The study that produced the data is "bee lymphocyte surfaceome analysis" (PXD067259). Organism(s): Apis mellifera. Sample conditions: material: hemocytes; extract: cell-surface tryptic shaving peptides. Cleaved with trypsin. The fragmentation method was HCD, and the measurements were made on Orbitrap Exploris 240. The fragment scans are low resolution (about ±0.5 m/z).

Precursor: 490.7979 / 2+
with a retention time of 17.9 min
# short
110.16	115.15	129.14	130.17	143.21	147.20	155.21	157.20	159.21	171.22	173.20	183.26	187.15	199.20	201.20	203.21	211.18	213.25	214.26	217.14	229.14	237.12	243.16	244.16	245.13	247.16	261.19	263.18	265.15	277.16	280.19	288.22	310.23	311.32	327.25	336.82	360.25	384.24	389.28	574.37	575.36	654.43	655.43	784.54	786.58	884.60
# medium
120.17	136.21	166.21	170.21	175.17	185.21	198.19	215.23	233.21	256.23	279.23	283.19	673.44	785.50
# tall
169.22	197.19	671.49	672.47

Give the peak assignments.
175.17 y1, 288.22 y2, 671.49 y6, 784.54 y7, 197.19 b2, 310.23 b3, 157.20 y1-H2O, 654.43 y6-NH3, 575.36 b6-NH3, 169.22 a2

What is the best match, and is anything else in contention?
PVIPGQTLR
Conf.: very high, 99%

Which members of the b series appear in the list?
b2 and b3.

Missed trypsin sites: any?
No, none.

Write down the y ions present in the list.
y1, y2, y6 and y7.

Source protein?
Peroxisomal multifunctional enzyme type 2 (LOC409986, A0A7M7H4U4), residues 555 to 563.